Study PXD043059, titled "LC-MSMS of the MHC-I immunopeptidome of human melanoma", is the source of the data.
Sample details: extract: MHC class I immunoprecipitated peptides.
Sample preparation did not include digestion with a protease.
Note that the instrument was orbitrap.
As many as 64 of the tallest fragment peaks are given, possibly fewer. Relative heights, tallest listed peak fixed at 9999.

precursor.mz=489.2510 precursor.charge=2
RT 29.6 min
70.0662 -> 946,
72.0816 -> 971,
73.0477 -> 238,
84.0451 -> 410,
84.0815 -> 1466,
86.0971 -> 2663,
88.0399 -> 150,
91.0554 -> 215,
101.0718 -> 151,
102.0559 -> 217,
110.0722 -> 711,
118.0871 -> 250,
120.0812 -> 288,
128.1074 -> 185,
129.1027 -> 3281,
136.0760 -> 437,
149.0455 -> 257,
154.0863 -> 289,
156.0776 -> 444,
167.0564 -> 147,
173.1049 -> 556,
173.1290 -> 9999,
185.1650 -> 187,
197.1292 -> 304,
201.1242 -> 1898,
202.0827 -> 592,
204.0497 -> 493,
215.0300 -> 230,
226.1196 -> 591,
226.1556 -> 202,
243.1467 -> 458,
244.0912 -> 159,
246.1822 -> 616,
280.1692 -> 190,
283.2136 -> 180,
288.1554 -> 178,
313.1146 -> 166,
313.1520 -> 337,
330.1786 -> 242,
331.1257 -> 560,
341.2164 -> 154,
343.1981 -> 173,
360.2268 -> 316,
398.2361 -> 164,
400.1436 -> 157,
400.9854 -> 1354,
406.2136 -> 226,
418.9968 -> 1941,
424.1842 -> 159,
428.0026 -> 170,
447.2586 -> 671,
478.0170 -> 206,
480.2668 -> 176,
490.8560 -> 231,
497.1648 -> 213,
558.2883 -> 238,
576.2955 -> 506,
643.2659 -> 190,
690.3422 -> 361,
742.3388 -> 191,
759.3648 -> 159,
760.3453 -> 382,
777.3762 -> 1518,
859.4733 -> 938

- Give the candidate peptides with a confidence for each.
  * SLSNESNKV (almost certain)

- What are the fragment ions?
  a2 (173.1290); L/I immonium (86.0971); b2 (201.1242); y7 (777.3762); K-NH3 immonium (84.0815); V immonium (72.0816); y4 (447.2586); y2 (246.1822); int. SN (202.0827); int. SNE (331.1257); y5 (576.2955); int. NK (243.1467); E-H2O immonium (84.0451); y7-NH3 (760.3453); y6 (690.3422); y3 (360.2268); y1 (118.0871); int. SNK (330.1786); y5-H2O (558.2883); E immonium (102.0559); b3 (288.1554); y3-NH3 (343.1981); int. SNE-H2O (313.1146); y7-H2O (759.3648)